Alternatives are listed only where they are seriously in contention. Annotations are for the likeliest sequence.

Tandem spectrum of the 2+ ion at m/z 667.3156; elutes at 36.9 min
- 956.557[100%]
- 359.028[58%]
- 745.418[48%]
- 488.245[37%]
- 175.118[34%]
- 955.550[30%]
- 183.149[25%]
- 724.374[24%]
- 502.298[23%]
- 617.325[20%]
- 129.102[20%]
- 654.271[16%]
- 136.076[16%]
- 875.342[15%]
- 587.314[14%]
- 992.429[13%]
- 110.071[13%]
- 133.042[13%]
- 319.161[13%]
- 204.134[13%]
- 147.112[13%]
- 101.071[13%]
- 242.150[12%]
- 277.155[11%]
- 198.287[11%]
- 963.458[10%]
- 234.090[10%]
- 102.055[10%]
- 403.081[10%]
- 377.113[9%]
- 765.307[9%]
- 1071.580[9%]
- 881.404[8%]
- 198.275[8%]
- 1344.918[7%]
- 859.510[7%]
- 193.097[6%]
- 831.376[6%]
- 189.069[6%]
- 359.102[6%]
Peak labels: imm. H 110.071 | imm. Y 136.076 | y1 175.118 | y4 488.245 | y5 587.314 | y6 724.374
Ranked matches:
* M[Oxidation]YDALHVPTDR (0.90)
Formula: C57H88N16O19S; Monoisotopic mass: 1332.6132 Da; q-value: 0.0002; From protein: UTP--glucose-1-phosphate uridylyltransferase (A0A3Q0KM39); Location: 79-89; Taxon: Schistosoma mansoni; Precursor neutral mass: 1332.617 Da
Probably mixed in: C[Carbamidomethyl]TDPIKDVVER, charge 2, m/z 666.33; its peaks: b3 377.113 | y4 502.298 | y5 617.325 | y6 745.418 | y8 955.550

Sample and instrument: Species of origin: Schistosoma mansoni. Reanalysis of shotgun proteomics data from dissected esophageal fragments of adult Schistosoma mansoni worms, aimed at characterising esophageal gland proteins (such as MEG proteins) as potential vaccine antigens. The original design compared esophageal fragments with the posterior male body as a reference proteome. The sample: material: esophageal fragment of adult worm; time: adult, 45 days after mouse infection. Digestion: trypsin. Analysis was carried out on Q Exactive HF.